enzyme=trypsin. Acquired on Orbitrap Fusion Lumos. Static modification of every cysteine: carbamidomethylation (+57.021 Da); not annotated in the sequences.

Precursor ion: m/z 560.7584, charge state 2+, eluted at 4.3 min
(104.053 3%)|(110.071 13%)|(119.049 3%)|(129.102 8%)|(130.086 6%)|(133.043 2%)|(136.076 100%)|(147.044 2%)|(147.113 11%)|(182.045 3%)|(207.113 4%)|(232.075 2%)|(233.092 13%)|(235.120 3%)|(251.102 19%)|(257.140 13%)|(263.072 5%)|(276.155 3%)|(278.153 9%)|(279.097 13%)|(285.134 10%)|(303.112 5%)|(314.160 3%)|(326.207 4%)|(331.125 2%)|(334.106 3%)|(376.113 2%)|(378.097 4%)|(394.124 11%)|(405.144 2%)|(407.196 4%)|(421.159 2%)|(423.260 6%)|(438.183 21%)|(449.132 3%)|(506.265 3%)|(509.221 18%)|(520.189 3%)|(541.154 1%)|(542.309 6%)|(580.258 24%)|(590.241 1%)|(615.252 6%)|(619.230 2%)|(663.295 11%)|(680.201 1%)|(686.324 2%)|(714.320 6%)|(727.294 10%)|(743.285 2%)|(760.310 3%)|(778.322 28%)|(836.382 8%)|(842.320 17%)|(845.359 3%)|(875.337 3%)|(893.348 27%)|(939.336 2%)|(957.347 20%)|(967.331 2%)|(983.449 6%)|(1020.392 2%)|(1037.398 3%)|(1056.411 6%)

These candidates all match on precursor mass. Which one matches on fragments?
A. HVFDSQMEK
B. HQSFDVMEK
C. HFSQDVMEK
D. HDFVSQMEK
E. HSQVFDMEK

C; HFSQDVMEK. Matched b and y ions per candidate: 6 for A, 8 for B, 10 for C, 6 for D and 6 for E.

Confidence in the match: very strong, 99%
Explained peaks: [(104.053, "immonium M"), (110.071, "immonium H"), (129.102, "y1-H2O"), (130.086, "y1-NH3"), (147.113, "y1"), (257.140, "a2"), (276.155, "y2"), (285.134, "b2"), (407.196, "y3"), (506.265, "y4"), (615.252, "b5"), (686.324, "a6"), (714.320, "b6"), (836.382, "y7"), (845.359, "b7"), (983.449, "y8")]
Another precursor seems to contribute: YDDMAACM(+15.99)K [z=2] - b2 279.097, b3 394.124, y6 727.294, y7 842.320, y8 957.347